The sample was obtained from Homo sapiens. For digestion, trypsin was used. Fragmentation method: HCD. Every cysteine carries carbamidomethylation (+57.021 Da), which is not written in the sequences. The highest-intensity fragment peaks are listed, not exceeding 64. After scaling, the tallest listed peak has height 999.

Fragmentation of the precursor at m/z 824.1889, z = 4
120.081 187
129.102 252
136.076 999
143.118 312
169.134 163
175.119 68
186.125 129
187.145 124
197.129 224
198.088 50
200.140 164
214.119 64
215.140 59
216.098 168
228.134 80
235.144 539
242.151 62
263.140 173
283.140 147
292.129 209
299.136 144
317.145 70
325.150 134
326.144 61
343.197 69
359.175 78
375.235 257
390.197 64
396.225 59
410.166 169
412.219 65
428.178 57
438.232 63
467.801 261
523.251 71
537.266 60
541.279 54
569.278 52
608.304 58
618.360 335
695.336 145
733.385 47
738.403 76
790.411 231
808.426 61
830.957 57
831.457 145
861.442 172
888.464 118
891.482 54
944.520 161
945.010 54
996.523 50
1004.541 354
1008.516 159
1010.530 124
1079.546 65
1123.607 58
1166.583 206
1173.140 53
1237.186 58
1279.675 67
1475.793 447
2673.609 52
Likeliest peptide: VYQSQTIQVNLMLNGKPVISAFAGDKDVTR as its M+1 isotope
Match probability: 65%
Other contenders: VYQSQTIQVNLMLN[Deamidated]GKPVISAFAGDKDVTR 10%
Precursor neutral mass: 3292.726 Da (M+1 peak)
Fragment ions, assuming the first: [(175.119, "y1"), (375.235, "y3"), (618.360, "y5"), (733.385, "y6"), (790.411, "y7"), (861.442, "y8"), (1008.516, "y9"), (1079.546, "y10"), (1166.583, "y11"), (1279.675, "y12"), (1475.793, "y14"), (738.403, "y14 2+"), (830.957, "y16 2+"), (944.520, "y18 2+"), (1123.607, "y21 2+"), (1173.140, "y22 2+"), (1237.186, "y23 2+"), (263.140, "b2"), (235.144, "a2"), (169.134, "internal PV-CO"), (186.125, "internal GK"), (187.145, "internal TI-CO"), (197.129, "internal PV"), (198.088, "internal QS-H2O"), (200.140, "internal QV-CO"), (214.119, "internal VN"), (215.140, "internal TI"), (216.098, "internal QS"), (228.134, "internal QV"), (242.151, "internal IQ"), (292.129, "internal YQ"), (299.136, "internal SQT-H2O"), (317.145, "internal SQT"), (343.197, "internal QTI"), (359.175, "internal NLM"), (120.081, "imm F"), (136.076, "imm Y"), (831.457, "y16 2+ 13C")]